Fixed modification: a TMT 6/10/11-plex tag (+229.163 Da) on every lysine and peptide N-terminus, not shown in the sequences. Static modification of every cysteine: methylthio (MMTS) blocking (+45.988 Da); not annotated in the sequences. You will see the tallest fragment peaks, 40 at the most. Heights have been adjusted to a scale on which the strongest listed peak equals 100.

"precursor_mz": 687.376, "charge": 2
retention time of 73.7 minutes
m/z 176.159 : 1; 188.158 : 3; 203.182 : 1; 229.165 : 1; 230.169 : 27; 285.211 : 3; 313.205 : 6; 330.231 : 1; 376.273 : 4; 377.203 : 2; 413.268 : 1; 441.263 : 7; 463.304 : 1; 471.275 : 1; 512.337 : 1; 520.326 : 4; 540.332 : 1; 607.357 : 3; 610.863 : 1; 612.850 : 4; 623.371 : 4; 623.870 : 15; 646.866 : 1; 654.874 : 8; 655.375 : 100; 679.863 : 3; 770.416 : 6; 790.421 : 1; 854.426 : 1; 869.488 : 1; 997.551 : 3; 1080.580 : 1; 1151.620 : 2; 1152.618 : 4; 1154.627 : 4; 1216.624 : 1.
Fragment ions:
prec-CH4SO^2+: 655.375
whole tag: 230.169
b(2)-CH4SO: 441.263
y(5): 770.416
y(3): 520.326
y(1): 376.273
y(4): 607.357
y(7): 997.551
b(1): 377.203
b(3)-CH4SO: 540.332
y(2): 463.304
y(6): 869.488
b(5): 854.426
b(5)-CH4SO: 790.421
Proposed peptide: M(+15.99)QVYSGSK
Confidence in the match: probable
PTMs: oxidation on M1
Calculated mass: 1372.7426 Da
Matched intensity: 71%
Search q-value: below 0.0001
Precursor neutral mass: 1372.737 Da

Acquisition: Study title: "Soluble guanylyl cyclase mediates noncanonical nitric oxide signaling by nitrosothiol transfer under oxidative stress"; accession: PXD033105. Species in the dataset: Mus musculus and Rattus norvegicus. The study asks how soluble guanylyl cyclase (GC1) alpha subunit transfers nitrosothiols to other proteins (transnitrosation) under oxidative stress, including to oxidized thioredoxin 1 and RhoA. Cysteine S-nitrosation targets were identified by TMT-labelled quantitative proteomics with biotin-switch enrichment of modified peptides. Protein cleavage by trypsin. Acquired on Q Exactive HF.